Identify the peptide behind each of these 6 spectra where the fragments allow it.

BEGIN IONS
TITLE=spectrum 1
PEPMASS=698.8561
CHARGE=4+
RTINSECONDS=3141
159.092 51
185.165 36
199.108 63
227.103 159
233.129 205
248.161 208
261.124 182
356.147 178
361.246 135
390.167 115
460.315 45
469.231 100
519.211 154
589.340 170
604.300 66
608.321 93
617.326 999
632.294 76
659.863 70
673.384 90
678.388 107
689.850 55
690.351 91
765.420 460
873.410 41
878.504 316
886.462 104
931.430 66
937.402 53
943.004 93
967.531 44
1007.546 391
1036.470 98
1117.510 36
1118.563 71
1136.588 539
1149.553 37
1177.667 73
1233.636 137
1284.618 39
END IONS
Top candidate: VQVEYKGETKSFYPEE(+14.02)VSSMVLTK
Assignment confidence: less likely, 20%
Alternative assignments: VQVEYKGETKSFYPE(+14.02)EVSSMVLTK (less likely, 5%); anything else (more likely than not, 75%)
These differ only in where the modification sits.
Annotated peaks, assuming the first: y11²⁺ 617.326 | y10 1136.588 | y7 765.420 | y9 1007.546 | y2 248.161 | int. YP-CO 233.129 | int. YP 261.124 | int. PE 227.103 | y11 1233.636 | y3 361.246 | int. YPE 390.167 | y6 678.388 | int. PEE(+14.02)V 469.231 | y11-H2O²⁺ 608.321 | b12-NH3²⁺ 690.351 | int. PE-CO 199.108 | b12-H2O²⁺ 689.850 | y4 460.315

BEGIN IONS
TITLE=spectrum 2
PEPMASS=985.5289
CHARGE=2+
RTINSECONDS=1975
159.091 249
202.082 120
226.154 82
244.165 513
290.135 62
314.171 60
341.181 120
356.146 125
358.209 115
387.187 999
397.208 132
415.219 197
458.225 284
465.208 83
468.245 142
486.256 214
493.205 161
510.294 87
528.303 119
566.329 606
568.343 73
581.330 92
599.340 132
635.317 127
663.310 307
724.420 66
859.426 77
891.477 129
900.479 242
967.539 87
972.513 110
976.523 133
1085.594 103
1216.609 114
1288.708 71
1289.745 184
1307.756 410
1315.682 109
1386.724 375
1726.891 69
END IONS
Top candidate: VAPEEHPVLLTEAP(+15.99)LNPK
Assignment confidence: more likely than not, 70%
Alternative assignments: anything else (less likely, 30%)
Annotated peaks: y2 244.165 | y12 1307.756 | b13 1386.724 | b6 663.310 | y16²⁺ 900.479 | int. LTEA 415.219 | y12-H2O 1289.745 | int. PEEH 493.205 | p-H2O²⁺ 976.523 | b4 397.208 | y16-H2O²⁺ 891.477 | a6 635.317 | int. PEE 356.146 | y3-NH3 341.181 | y3 358.209 | b9 972.513 | b12 1315.682 | b10 1085.594 | y2-H2O 226.154 | b8 859.426 | b16 1726.891

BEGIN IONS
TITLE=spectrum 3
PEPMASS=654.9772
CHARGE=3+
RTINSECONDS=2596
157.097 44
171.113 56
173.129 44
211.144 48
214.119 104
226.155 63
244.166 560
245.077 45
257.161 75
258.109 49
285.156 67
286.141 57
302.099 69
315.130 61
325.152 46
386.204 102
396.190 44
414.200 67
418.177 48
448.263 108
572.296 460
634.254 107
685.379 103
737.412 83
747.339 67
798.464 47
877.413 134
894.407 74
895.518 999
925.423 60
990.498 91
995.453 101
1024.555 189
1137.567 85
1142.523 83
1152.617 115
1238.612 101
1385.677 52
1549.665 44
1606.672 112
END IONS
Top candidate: IGDEYFTFITD(+14.02)C(+57.02)KDPK
Assignment confidence: less likely, 35%
Alternative assignments: IGDEYFTFITDC(+57.02)KD(+14.02)PK (less likely, 35%); IGDEYFTFITDC(+57.02)K(+14.02)DPK (less likely, 15%)
These differ only in where the modification sits.
Organism: Homo sapiens
Annotated peaks, assuming the first: y2 244.166 | y7 877.413 | y10 1238.612 | y8 990.498 | y9 1137.567 | int. GDE 302.099 | y2-H2O 226.155 | y15²⁺ 925.423 | b3 286.141 | b2 171.113 | y11 1385.677 | int. D(+14.02)C(+57.02)K 418.177

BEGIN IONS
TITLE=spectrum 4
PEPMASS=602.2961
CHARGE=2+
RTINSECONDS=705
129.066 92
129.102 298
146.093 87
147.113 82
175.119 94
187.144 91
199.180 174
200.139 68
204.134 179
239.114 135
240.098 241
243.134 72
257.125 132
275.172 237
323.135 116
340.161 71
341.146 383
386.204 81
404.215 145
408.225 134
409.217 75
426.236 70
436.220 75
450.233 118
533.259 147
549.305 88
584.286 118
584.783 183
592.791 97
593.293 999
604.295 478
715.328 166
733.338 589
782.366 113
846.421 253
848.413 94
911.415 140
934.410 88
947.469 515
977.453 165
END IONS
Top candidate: QQTLEAEE(+57.02)AK
Assignment confidence: about even, 45%
Alternative assignments: anything else (about even, 55%)
Annotated peaks: p-H2O²⁺ 593.293 | y6 733.338 | y8 947.469 | y5 604.295 | b3-NH3 341.146 | y1-H2O 129.102 | y7 846.421 | b2-NH3 240.098 | y6-H2O 715.328 | y4 533.259 | y3 404.215 | b2-H2O 239.114 | b2 257.125 | b7-H2O 782.366 | y1 147.113 | y3-H2O 386.204 | int. LE 243.134 | b3-H2O 340.161 | y2-H2O 200.139

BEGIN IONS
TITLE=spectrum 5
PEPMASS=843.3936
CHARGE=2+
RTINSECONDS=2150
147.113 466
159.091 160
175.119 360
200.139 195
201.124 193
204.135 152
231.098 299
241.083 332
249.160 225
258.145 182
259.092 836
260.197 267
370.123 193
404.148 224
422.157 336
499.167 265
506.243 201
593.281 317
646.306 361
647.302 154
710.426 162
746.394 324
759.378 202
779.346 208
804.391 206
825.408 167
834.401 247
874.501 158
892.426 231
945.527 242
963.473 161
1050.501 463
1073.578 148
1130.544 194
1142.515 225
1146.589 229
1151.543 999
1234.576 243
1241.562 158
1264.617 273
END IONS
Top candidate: EEYITSALE(+57.02)STEEK
Assignment confidence: highly likely, 90%
Alternative assignments: none found
Molecular formula: C71H112N16O31 | Bonds covered: 10 of 13 | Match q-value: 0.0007 | Organism: Homo sapiens | Residues whose order the peaks leave open: T11-E13
Annotated peaks: y10 1151.543 | b2 259.092 | y1 147.113 | y9 1050.501 | b3 422.157 | b2-H2O 241.083 | y5 593.281 | a2 231.098 | y11 1264.617 | p-H2O²⁺ 834.401 | y7 892.426 | b3-H2O 404.148 | y6 779.346 | y4 506.243 | y2-H2O 258.145 | y8 963.473

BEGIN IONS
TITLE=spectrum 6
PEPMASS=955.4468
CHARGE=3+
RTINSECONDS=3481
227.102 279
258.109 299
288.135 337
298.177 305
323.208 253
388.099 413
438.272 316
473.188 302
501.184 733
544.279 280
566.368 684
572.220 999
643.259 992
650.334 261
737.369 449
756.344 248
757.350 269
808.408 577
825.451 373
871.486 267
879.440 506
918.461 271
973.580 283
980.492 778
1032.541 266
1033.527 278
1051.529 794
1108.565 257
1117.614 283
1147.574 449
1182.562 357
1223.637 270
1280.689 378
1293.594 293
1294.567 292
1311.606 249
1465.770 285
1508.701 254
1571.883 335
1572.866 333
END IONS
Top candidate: E(+57.02)KLC(+57.02)YVALDFEQEMATAASSSSLEK
Assignment confidence: less likely, 15%
Alternative assignments: EKLC(+57.02)YVALD(+57.02)FEQEMATAASSSSLEK (less likely, 10%); EKLC(+57.02)YVALDFE(+57.02)QEMATAASSSSLEK (less likely, 10%); anything else (more likely than not, 65%)
These differ only in where the modification sits.
Annotated peaks, assuming the first: y11 1051.529 | y10 980.492 | y8 808.408 | y9 879.440 | y7 737.369 | y12 1182.562 | y13-H2O 1293.594 | y13-NH3 1294.567 | y11-H2O 1033.527 | y6 650.334 | y13 1311.606

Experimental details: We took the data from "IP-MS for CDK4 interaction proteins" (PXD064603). This sample is of Homo sapiens origin. Sample conditions: strain: HEK-293T; material: cells; genotype: Flag-CDK4 overexpression; treatment: anti-Flag immunoprecipitation; time: 48 h after transfection; extract: Flag M2-agarose pull-down, SDS-PAGE. Digestion was done with trypsin. Fragmentation by HCD; spectra measured on Orbitrap Fusion Lumos.